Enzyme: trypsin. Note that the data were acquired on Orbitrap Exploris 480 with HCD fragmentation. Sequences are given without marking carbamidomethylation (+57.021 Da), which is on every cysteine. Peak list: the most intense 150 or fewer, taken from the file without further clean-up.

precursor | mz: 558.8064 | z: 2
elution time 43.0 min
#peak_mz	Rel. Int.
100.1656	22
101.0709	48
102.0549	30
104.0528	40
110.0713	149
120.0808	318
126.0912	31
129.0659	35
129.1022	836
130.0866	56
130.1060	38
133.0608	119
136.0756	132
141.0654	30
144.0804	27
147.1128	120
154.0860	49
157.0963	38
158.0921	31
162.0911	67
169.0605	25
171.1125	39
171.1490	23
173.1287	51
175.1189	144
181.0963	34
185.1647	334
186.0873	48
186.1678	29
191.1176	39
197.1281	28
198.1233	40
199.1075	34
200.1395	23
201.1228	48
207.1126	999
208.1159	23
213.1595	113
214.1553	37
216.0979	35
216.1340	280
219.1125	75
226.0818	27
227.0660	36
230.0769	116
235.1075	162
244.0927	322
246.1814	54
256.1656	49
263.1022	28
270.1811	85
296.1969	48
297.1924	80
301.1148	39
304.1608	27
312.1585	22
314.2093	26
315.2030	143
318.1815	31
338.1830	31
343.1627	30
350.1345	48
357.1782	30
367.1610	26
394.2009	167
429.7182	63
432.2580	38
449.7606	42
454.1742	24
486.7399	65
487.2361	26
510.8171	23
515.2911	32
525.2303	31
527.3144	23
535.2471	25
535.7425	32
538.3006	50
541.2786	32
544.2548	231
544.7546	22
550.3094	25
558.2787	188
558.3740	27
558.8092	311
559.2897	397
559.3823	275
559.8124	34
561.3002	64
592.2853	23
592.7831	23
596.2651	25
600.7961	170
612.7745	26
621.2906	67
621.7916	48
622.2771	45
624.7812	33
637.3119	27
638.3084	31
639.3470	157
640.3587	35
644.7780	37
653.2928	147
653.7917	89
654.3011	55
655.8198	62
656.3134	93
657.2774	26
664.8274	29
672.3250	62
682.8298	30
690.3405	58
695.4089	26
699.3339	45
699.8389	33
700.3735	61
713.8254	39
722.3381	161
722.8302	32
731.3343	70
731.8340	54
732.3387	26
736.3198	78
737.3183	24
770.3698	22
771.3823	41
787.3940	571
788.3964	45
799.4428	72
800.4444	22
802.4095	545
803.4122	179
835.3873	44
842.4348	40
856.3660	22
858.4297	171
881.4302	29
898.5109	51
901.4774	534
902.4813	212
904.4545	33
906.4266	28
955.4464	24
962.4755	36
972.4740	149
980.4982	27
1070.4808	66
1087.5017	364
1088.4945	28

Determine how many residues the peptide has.
Residues: 9.

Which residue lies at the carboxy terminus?
Residue: arginine (R).

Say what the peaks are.
175.1189 is y1 +R, 538.3006 is y4 +YSL, 639.3470 is y5 +T, 802.4095 is y6 +Y, 901.4774 is y7 +V, 515.2911 is y8++ +K, 216.1340 is b2 +SK, 315.2030 is b3 +V, 158.0921 is y1-NH3, 198.1233 is b2-H2O, 199.1075 is b2-NH3, 297.1924 is b3-H2O, 561.3002 is b5-H2O, 558.8092 is precursor++, 136.0756 is imm Y, 803.4122 is y6 isotope, 902.4813 is y7 isotope

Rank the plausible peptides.
* SKVYTYSLR: 99%
Further peaks fit a co-eluting peptide: VIGVGGGGGNAVNHM(+15.99)YR (3+), giving 213.1595 is b2, 270.1811 is b3, 338.1830 is y2, 622.2771 is y4, 736.3198 is y5, 835.3873 is y6, 906.4266 is y7